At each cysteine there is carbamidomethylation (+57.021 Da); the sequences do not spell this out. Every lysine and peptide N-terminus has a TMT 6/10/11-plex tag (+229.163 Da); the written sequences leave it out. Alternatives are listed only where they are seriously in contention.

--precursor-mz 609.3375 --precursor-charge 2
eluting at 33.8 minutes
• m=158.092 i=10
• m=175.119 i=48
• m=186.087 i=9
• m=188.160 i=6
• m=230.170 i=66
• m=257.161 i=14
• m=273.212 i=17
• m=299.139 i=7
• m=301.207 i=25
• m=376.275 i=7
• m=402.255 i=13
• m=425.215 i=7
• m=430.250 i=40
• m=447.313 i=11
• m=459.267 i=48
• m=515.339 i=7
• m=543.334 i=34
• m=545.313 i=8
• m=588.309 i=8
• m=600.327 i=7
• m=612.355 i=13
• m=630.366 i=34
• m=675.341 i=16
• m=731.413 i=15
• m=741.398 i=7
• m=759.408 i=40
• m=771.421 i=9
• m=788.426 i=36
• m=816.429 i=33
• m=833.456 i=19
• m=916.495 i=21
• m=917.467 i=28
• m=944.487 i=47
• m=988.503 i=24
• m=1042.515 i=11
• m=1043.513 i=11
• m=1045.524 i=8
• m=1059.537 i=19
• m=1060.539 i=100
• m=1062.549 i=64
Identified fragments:
y1-NH3	158.09
y1	175.12
GQ internal	186.09
intact tag	230.17
y2-NH3	257.16
a1	273.21
b1	301.21
a2	402.26
b2	430.25
y4	459.27
a3	515.34
b3	543.33
y5	588.31
p-H2O++	600.33
b4-H2O	612.36
b4	630.37
y6	675.34
a5	731.41
b5-H2O	741.40
b5	759.41
y7	788.43
b6	816.43
a7	916.50
y8	917.47
b7	944.49
Peptide: AELSEGQVR (confidence 99%)
Theoretical neutral mass: 1216.6615 Da
Error: -0.8 ppm
Cleavages seen: 8 of 8
Order not shown by the fragments: none

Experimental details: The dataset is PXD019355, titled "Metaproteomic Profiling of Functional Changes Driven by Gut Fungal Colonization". Organism: Mus musculus. Sample conditions: material: jejunal tissue. The digesting enzyme was trypsin. These are HCD spectra acquired on Orbitrap Fusion Lumos.